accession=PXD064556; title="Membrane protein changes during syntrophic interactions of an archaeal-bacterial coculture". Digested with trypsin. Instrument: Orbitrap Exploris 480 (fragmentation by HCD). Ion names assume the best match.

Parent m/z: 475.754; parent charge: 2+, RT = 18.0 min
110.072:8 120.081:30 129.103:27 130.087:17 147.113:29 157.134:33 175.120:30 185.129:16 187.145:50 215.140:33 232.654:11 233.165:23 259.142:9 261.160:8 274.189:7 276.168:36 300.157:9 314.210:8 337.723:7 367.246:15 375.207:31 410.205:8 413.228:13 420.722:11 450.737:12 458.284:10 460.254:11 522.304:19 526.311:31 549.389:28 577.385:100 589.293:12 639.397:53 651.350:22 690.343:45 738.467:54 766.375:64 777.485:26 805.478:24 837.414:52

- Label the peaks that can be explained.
  175.120	y1 +R
522.304	y4 +ALY
651.350	y5 +E
766.375	y6 +D
837.414	y7 +A
185.129	b2 +LA
300.157	b3 +D
410.205	y7-H2O²⁺
157.134	a2

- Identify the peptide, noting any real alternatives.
  #1 LADEALYR | 0.99
Further peaks fit a co-eluting peptide: RPLPLPMK, 2+, precursor 476.30. Ions: y1 147.113, b3 367.246, y3 375.207, b5 577.385, b7 805.478